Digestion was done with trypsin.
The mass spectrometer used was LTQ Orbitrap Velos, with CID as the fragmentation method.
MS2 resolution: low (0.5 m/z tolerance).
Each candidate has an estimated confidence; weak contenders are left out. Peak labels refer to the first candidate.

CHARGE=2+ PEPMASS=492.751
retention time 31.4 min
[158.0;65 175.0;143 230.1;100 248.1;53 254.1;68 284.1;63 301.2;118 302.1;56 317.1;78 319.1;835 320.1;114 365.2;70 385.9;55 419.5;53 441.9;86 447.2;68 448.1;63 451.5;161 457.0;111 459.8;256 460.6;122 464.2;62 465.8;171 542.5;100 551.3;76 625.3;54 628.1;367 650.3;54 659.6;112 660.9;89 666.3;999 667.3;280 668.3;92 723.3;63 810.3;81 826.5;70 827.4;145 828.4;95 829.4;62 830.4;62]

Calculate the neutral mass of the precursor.
A neutral mass of 983.487 Da follows from (m/z − 1.00728) × 2.

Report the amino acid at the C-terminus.
It is arginine (R).

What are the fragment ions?
y1 +R 175.0 | y3 +GS 319.1 | y6 +FSD 668.3 | b1 +(tmt)-S 317.1 | b2 +F 464.2 | b3 +S 551.3 | b4 +D 666.3 | b5 +G 723.3 | b6 +S 810.3 | y1-NH3 158.0 | y3-H2O 301.2 | y6-H2O 650.3 | b2-NH3 447.2 | b4 isotope 667.3

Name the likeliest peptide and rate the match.
(tmt)-SFSDGSR
P(correct): 0.99

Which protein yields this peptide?
Uncharacterized protein (PECAL_1P15280, A0A8J2SCH4), residues 24 to 30.

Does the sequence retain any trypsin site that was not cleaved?
None were missed.

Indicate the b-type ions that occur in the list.
b1, b2, b3, b4, b5 and b6.

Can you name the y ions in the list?
y1, y3 and y6.